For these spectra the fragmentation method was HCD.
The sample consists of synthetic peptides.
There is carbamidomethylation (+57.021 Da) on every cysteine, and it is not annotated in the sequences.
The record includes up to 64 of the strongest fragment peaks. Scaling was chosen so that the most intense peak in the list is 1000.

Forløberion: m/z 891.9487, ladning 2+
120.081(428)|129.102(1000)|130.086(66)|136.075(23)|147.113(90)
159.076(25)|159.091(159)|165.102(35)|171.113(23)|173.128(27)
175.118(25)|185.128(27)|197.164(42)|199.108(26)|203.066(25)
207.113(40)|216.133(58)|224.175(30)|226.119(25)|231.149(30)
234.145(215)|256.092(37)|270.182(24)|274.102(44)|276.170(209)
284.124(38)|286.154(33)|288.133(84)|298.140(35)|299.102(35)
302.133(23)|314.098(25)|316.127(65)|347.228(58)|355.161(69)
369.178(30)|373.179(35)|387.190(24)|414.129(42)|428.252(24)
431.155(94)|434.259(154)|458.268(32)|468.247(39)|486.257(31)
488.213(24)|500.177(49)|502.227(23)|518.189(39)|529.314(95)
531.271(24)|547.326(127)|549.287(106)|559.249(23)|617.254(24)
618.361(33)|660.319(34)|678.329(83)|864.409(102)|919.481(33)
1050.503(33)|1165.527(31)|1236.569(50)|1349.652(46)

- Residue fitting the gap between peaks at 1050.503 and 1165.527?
  Difference 115.024, in line with aspartate (D) (residue mass 115.027).

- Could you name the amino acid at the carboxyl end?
  K, lysine.

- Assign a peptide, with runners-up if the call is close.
  ASFKLADSVWEDSLSK - high

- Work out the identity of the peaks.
  120.081: Imm-F; 129.102: y1-H2O+; 130.086: y1-NH3+; 147.113: y1+; 159.076: b2+; 159.091: Imm-W; 185.128: int. LA; 203.066: int. DS; 216.133: y2-H2O+; 234.145: y2+; 256.092: int. ADS-H2O; 274.102: int. ADS; 276.170: int. FK; 284.124: int. DSV-H2O; 286.154: int. VW; 288.133: b3-H2O+; 302.133: int. DSV; 316.127: int. WE; 347.228: y3+; 387.190: int. LADS; 428.252: int. KLAD; 431.155: int. WED; 434.259: y4+; 488.213: int. DSVW; 502.227: int. SVWE; 518.189: int. WEDS; 529.314: b5-H2O+; 531.271: y5-H2O+; 547.326: b5+; 549.287: y5+; 618.361: b6+; 660.319: y6-H2O+; 678.329: y6+; 864.409: y7+; 919.481: b9+; 1050.503: y9+; 1165.527: y10+; 1236.569: y11+

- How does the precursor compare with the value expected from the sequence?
  That is an error of -0.4 ppm, since the calculated m/z is 891.9491.

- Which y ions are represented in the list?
  y1, y2, y3, y4, y5, y6, y7, y9, y10 and y11.